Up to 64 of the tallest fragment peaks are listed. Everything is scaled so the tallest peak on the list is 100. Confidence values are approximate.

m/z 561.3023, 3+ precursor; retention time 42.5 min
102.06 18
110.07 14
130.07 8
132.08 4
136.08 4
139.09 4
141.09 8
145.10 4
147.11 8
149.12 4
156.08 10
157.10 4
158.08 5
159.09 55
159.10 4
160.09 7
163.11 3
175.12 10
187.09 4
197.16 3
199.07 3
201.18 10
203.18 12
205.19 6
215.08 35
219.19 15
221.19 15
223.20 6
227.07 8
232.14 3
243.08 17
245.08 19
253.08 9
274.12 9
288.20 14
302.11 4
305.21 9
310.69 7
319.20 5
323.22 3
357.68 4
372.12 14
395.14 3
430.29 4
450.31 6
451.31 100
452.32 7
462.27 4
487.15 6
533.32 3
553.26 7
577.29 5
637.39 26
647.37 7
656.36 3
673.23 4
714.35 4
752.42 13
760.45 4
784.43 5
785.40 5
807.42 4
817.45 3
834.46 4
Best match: [iTRAQ8plex]-FGFAGLAHDSSIR [good, 85%]
Mods: an iTRAQ 8-plex tag on the N-terminus
Elemental formula: C69[13C]7H116N21[15N]O21
Monoisotopic mass: 1680.8891 Da
Share of listed intensity explained: 11%
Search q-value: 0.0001
Neutral mass: 1680.885 Da
Termini: one end was not made by the enzyme
Order not fixed by the main ion series: F1-F3, A4-G5
Ion assignments:
m/z 175.12: y1
m/z 288.20: y2
m/z 462.27: y4
m/z 577.29: y5
m/z 714.35: y6
m/z 357.68: y6 2+
m/z 785.40: y7
m/z 656.36: b3
m/z 784.43: b5
m/z 110.07: H immonium

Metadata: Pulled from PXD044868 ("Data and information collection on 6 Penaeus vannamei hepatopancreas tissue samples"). Origin (species): Penaeus vannamei. The sample: material: hepatopancreas; treatment: white spot syndrome virus infection; time: 12 h post infection. Digest: trypsin. Acquisition was done on Q Exactive HF.